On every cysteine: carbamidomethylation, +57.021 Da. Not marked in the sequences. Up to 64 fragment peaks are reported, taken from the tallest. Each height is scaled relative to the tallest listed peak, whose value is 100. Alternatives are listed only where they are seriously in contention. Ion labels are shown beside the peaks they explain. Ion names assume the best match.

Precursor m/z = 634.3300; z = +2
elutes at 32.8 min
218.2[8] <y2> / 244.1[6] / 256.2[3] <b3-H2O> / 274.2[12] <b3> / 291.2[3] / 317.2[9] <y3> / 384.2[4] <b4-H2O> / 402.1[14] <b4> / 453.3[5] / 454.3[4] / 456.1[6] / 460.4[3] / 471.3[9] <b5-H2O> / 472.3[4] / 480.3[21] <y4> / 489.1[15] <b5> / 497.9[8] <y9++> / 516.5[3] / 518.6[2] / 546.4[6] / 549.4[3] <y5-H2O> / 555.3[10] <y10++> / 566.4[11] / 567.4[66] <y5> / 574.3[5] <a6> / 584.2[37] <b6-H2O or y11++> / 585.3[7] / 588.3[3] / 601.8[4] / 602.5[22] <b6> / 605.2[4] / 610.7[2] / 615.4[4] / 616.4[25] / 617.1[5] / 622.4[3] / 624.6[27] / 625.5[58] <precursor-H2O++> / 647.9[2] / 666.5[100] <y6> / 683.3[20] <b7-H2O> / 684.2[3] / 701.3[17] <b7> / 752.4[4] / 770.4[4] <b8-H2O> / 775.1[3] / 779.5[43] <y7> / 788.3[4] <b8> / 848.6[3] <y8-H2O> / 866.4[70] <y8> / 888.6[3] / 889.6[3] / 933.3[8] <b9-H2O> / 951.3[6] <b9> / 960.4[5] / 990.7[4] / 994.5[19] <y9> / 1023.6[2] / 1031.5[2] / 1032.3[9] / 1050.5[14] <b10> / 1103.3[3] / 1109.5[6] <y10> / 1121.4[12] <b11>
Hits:
* TGDQSIVSYVAK: 0.99
PTMs: none | Precursor mass error: -0.1 ppm | Intensity explained: 77% | Backbone bonds with an ion: 10 of 11 | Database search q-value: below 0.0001 | Order not fixed by the main ion series: T1-G2

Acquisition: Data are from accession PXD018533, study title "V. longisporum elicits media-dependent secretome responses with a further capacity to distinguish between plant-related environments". This one is from Verticillium longisporum. Conditions of this sample: strain: Vl43; material: culture supernatant (exoproteome); medium: simulated xylem medium; time: 4 days in test medium after 4 days pre-culture. Enzyme used for proteolysis: trypsin. The spectra come from LTQ Orbitrap Velos, and fragmentation was by CID. MS2 resolution: low (0.5 m/z tolerance).